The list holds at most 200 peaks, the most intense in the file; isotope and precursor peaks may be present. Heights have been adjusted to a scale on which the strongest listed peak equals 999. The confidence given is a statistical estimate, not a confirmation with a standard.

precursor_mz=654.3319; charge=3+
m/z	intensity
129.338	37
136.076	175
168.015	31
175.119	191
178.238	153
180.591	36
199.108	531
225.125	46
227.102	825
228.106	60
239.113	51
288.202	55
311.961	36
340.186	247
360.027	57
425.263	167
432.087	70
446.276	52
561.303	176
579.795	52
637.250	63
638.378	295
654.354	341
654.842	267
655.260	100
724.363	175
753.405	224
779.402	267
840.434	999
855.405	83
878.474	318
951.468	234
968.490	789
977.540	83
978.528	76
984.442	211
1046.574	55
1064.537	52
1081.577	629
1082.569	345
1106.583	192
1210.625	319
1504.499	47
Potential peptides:
1. [Gln->pyro-Glu]-QLVSRPDVVEMYDVTAR - 99%
Modifications: cyclisation to pyroglutamate on the N-terminus | Calculated mass: 1959.9724 Da | Precursor mass error: +0.7 ppm | Intensity explained: 21% | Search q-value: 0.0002 | Neutral mass: 1959.974 Da | Stretches of unproven order: Q1-L2, V3-D7, V14-A16
Labelled peaks: b8 = 878.474; b7 = 779.402; y8 = 984.442; b10 = 1106.583; y1 = 175.119; y5 = 561.303; y6 = 724.363; Y immonium = 136.076; y7 = 855.405; b9 = 977.540; y4 = 446.276; b2 = 225.125

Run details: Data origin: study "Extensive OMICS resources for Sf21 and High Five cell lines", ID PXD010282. Organisms in this study: Spodoptera frugiperda and Trichoplusia ni. Recorded for this sample: strain: High Five; material: cells; extract: tryptic peptides, high pH reversed-phase prefractionated; method: MaxQuant Andromeda peak list, HCD FTMS. The peptides come from proteins digested with trypsin. Note that fragments of known charge are reported as if singly charged.